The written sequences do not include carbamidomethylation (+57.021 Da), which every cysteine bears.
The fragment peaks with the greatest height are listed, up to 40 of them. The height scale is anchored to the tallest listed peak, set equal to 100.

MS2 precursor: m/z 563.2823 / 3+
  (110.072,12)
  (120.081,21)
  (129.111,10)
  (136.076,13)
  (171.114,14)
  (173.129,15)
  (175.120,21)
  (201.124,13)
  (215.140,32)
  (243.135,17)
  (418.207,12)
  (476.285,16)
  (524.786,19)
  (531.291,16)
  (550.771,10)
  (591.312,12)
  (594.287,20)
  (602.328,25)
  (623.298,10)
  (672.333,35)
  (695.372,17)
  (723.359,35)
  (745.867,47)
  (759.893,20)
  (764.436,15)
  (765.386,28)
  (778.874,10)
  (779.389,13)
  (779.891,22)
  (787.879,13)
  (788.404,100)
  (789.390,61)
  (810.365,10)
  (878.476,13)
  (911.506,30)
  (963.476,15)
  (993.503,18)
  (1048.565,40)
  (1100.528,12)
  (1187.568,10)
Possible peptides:
1) LETVDHDIYALQDR (high)
Modified residues: none | Molecular formula: C73H114N20O26 | Theoretical neutral mass: 1686.8213 Da | Precursor error: +2.2 ppm | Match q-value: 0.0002 | Neutral mass: 1686.825 Da
Assigned peaks:
  175.12 y1
  418.21 y3
  531.29 y4
  602.33 y5
  765.39 y6
  878.48 y7
  993.50 y8
  623.30 y10++
  723.36 y12++
  787.88 y13++
  243.14 b2
  810.37 b7
  778.87 y13-H2O++
  215.14 a2
  110.07 imm. H
  136.08 imm. Y

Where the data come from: The material is from Rhizobium etli CFN 42. Recorded for this sample: strain: CFN42; material: bacteroids from root nodules; setting: symbiosis with Phaseolus vulgaris; time: 18 days post-inoculation. Proteins were subjected to digestion with trypsin. These are HCD spectra acquired on LTQ.